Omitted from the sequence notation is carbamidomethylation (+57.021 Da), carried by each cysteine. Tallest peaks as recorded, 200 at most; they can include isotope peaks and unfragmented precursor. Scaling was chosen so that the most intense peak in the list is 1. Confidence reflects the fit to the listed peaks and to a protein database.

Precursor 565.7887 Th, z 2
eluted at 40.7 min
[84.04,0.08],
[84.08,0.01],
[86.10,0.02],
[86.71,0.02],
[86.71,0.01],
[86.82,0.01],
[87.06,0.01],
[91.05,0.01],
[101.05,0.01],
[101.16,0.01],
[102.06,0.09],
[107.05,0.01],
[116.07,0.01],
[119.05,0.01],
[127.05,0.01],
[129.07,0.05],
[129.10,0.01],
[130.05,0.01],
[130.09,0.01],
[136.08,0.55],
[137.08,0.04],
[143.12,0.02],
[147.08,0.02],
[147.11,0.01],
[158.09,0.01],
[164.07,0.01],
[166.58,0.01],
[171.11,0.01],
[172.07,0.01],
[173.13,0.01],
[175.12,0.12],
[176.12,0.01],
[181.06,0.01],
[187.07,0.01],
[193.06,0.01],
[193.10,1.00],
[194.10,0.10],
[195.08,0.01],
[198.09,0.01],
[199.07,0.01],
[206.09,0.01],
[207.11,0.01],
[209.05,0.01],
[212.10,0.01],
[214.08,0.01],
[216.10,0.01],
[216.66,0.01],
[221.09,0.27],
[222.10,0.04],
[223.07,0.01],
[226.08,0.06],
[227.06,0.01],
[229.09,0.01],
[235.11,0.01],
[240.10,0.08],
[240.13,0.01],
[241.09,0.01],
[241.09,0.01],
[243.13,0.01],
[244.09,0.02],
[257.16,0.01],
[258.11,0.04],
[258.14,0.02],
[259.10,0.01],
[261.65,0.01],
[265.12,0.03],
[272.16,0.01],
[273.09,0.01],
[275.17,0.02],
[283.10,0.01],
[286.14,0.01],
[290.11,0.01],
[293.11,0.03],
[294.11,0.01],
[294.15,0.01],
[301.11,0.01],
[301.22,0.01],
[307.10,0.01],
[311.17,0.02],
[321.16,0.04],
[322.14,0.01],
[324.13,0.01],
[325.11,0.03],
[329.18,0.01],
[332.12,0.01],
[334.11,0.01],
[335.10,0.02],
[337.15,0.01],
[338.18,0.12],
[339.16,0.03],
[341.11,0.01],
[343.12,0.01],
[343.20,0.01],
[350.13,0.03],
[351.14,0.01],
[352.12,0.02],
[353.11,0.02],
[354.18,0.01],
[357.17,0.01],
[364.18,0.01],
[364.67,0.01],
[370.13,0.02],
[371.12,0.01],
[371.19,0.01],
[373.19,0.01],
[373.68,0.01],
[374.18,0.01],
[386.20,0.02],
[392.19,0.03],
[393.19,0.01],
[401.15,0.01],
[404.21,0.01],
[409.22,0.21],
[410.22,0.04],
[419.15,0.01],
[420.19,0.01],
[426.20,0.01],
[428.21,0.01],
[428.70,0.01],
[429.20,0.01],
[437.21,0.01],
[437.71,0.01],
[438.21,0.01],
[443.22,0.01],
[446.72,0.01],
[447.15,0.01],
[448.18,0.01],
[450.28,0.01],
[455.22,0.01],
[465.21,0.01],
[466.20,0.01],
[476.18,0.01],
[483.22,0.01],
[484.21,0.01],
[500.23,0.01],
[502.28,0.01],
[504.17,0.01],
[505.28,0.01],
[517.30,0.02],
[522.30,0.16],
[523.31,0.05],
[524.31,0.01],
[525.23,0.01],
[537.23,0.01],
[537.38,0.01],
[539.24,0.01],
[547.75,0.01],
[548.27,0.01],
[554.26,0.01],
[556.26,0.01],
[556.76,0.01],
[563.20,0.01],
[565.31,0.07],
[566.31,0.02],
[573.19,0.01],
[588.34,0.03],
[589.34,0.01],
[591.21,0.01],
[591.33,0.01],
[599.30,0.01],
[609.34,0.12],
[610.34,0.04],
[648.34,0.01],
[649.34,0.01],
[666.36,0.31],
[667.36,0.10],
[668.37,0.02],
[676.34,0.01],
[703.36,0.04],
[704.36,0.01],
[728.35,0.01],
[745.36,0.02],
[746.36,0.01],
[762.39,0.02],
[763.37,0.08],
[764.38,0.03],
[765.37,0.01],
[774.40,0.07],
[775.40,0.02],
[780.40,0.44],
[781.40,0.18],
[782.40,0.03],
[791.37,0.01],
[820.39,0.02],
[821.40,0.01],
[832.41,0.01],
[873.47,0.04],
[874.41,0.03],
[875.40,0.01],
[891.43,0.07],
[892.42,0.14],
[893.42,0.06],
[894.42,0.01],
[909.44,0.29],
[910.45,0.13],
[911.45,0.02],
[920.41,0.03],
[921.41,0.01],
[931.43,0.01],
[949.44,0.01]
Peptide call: EQVADALEQK 90%
Formula: C47H79N13O19 | Precursor mass error: +1.2 ppm | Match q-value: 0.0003 | Organism: Segatella baroniae | Measured neutral mass: 1129.563 Da
Assignments:
ion	m/z
E-H2O immonium	84.04
K-NH3 immonium	84.08
L/I immonium	86.10
a1	102.06
y1-H2O	129.10
y1-NH3	130.09
y1	147.11
b2-H2O	240.10
y2-H2O	257.16
b2	258.11
y2-NH3	258.14
y2	275.17
a3	329.18
b3-H2O	339.16
b3	357.17
y3-H2O	386.20
y3	404.21
y4	517.30
b5-H2O	525.23
y5	588.34
y5 isotope	589.34
y6	703.36
y6 isotope	704.36
y7	774.40
y7 isotope	775.40
y8	873.47
Probably co-isolated: GYENGSLAYR (2+), giving y1 175.12, b2 221.09, y2 338.18, b3 350.13, y3 409.22, y4 522.30, y5 609.34, y6 666.36, y7 780.40, y8 909.44

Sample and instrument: Material from Segatella baroniae B14 was analysed. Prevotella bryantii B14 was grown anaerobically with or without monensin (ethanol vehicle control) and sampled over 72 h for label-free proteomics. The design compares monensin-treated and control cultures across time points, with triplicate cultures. Sample conditions: strain: B14; material: cells; medium: M2-B. The proteins underwent trypsin digestion. These are HCD spectra acquired on Q Exactive HF.